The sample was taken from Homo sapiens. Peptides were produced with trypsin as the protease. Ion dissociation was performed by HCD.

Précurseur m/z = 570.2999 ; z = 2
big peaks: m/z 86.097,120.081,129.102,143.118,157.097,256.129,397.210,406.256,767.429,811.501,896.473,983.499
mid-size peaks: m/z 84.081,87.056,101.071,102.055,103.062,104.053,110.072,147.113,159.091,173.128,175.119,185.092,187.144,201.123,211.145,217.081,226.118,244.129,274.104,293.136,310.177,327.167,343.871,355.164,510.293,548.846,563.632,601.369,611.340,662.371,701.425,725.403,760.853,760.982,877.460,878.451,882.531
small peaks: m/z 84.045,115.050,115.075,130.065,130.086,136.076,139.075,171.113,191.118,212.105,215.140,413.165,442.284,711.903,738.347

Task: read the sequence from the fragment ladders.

Precursor m/z 570.2999 at 2+ works out to 1138.585 Da neutral mass.

Stepping through the y ions from the C-terminus, beginning from water plus a proton (19.018):
y1 147.113: +128.095 = K
y2 310.177: +163.064 = Y
y3 397.210: +87.033 = S
y4 510.293: +113.083 = L/I
y5 611.340: +101.047 = T
y? 767.429: +156.089 = a gap (could be R, or G + V, in either order)
y? 896.473: +129.044 = E
y? 983.499: +87.026 = S
From the final y ion to the full peptide (MH+): 156.09 = a gap (could be R, or G + V, in either order)

b series, N-terminal residue first, counted from a proton (1.007):
b? 157.097: +156.090 = a gap (could be R, or G + V, in either order)
b? 244.129: +87.032 = S

Result: [156.090]SE[156.089]TLSYK, incomplete where a mass is shown. Mass does not tell L from I, so L stands for either.

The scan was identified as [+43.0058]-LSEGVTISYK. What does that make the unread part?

[+43.0058]-L accounts for the 156.090 gap (calc. 156.090).
GV accounts for the 156.089 gap (calc. 156.090).
The peptide's calculated mass is 1138.587 Da.

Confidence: 99%
Assigned peaks: 84.045 immonium E-H2O | 84.081 immonium K-NH3 | 86.097 immonium L/I | 102.055 immonium E | 129.102 a1 | 130.086 y1-NH3 | 136.076 immonium Y | 147.113 y1 | 157.097 b1 | 173.128 int(VT-CO) | 187.144 int(TI-CO) | 201.123 int(VT) | 215.140 int(TI) | 217.081 int(SE) | 226.118 b2-H2O | 244.129 b2 | 274.104 int(SEG) | 310.177 y2 | 355.164 b3-H2O | 397.210 y3 | 510.293 y4 | 611.340 y5 | 767.429 y7 | 896.473 y8 | 983.499 y9